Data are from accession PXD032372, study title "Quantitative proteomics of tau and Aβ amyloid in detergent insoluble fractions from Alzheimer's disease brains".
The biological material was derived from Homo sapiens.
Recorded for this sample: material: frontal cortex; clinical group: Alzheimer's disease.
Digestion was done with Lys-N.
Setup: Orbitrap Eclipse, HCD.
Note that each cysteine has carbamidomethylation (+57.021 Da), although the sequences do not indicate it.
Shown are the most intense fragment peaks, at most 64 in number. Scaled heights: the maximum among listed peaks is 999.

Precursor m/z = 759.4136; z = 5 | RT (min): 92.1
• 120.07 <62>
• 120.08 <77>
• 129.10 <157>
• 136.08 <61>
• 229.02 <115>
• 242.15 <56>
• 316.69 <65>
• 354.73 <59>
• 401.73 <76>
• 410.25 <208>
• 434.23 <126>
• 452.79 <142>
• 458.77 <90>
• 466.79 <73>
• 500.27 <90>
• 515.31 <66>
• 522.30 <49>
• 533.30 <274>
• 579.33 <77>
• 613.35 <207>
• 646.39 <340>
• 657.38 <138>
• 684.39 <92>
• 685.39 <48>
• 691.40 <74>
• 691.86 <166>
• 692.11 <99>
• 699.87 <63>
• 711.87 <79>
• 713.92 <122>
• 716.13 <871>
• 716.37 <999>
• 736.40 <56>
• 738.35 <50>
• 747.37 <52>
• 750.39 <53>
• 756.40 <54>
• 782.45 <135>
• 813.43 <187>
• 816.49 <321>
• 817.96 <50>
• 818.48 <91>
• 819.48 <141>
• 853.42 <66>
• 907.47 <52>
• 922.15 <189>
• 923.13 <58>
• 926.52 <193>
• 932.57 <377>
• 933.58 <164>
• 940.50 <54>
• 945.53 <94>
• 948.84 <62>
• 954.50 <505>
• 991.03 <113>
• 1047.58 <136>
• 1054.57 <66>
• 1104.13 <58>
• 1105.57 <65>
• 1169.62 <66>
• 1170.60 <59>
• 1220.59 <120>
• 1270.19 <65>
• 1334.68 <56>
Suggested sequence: KLIQHAQIPPEDSEIITNMAHLGVPIVTDSTLRR
Estimated probability: 90%
Competing matches: none
Modified residues: none | Chemical formula: C166H278N48O51S | Calculated monoisotopic mass: 3792.0356 Da | Matched intensity: 30% | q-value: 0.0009 | Source protein: Syntaxin-binding protein 1 (STXBP1, P61764) | Taxon: Homo sapiens | Measured neutral mass: 3792.032 Da
What each peak is:
mz,ion
316.69,y5++
579.33,y10++
657.38,y12++
713.92,y13++
782.45,y14++
817.96,y15++
940.50,y17++
991.03,y18++
1047.58,y19++
1104.13,y20++
736.40,y20+++
922.15,y25+++
954.50,y26+++
819.48,b7+
410.25,b7++
932.57,b8+
466.79,b8++
515.31,b9++
1054.57,b29+++
522.30,y9-NH3++
401.73,b7-NH3++